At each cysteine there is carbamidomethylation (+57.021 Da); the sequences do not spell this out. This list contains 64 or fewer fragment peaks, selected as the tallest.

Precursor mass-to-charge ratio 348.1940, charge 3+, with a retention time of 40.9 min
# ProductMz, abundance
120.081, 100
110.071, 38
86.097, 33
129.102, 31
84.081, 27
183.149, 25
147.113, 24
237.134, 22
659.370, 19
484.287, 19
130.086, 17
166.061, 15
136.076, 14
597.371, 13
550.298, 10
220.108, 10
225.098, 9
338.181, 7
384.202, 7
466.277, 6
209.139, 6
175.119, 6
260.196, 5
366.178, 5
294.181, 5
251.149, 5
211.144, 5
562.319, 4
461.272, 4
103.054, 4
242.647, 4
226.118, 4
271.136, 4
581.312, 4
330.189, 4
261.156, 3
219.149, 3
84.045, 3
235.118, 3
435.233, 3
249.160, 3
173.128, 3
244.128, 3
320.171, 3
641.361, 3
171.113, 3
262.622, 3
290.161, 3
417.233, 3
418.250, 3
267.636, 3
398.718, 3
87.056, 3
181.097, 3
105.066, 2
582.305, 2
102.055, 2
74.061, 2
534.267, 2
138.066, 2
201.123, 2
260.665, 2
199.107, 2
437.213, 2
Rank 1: FVHPTLSNK
Match probability: 99%
Close rivals: -
Modifications: none; Elemental formula: C48H75N13O13; Monoisotopic mass: 1041.5607 Da; Precursor error: -0.5 ppm; Matched intensity: 64%; Taxon: Mus musculus; Order taken from the database: F1-V2, L6-S7
Ions assigned:
y1 2+	74.06
imm(K-NH3)	84.08
imm(L/I)	86.10
imm(N)	87.06
imm(H)	110.07
imm(F)	120.08
y1-H2O	129.10
y1-NH3	130.09
y1	147.11
internal PT-CO	171.11
internal LS-CO	173.13
internal PT-H2O	181.10
internal PT	199.11
internal LS	201.12
internal VH-CO	209.14
a2	219.15
internal HP	235.12
internal VH	237.13
y2-NH3	244.13
y2	261.16
y6 2+	330.19
b3	384.20
y7 2+	398.72
internal VHPT	435.23
y4	461.27
y5	562.32
b5	582.31
y6-H2O	641.36
y6	659.37

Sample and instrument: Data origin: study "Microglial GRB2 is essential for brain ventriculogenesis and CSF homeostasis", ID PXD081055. Organism(s): Mus musculus. Whole brain lysed in RIPA, reduced, alkylated, chloroform/methanol precipitated, LysC/trypsin digested, C18 desalted; nanoLC (nanoACQUITY C18, 180 min gradient) on Q Exactive Plus, data-dependent top-20 HCD, label-free quantification. Recorded for this sample: material: whole brain; genotype: wild type (Grb2 fl/fl control). The proteins underwent trypsin digestion. Instrument and fragmentation method: Q Exactive Plus, HCD.